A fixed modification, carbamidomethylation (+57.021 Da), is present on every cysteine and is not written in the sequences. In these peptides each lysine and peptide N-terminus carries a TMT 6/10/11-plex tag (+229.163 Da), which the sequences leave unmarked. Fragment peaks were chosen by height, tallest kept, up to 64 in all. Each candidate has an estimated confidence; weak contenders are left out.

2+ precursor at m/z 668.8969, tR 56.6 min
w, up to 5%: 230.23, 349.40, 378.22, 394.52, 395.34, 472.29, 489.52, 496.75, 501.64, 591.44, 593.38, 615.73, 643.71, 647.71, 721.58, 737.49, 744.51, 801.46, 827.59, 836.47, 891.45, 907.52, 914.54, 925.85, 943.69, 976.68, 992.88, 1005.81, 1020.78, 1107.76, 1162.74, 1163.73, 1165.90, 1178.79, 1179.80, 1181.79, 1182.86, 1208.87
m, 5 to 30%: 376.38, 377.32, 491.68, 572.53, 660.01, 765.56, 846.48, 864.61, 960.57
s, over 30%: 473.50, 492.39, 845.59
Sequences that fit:
#1 FN[Deamidated]TTAVPK [near certain]
PTMs: deamidation on N2
Formula: C56[13C]8H103N11[15N]2O17
Monoisotopic mass: 1335.7804 Da
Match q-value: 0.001
Taxon: Mus musculus
Residues whose order the peaks leave open: T3-A5
Matched peaks: 376.38 [y1], 377.32 [b1], 378.22 [b1 isotope], 473.50 [y2], 492.39 [b2], 572.53 [y3], 660.01 [precursor-H2O++], 765.56 [b5], 845.59 [y6], 864.61 [b6], 960.57 [y7]

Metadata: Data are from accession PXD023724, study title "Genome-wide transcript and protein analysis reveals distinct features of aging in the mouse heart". Sample from Mus musculus. The sample: strain: Diversity Outbred; material: heart; mixed in run: 10 mice of ages 6, 12 and 18 months, both sexes. Proteolytic enzyme: trypsin. Fragmentation by CID; spectra measured on Orbitrap Fusion. Low-resolution MS/MS; allow 0.5 m/z on fragment masses.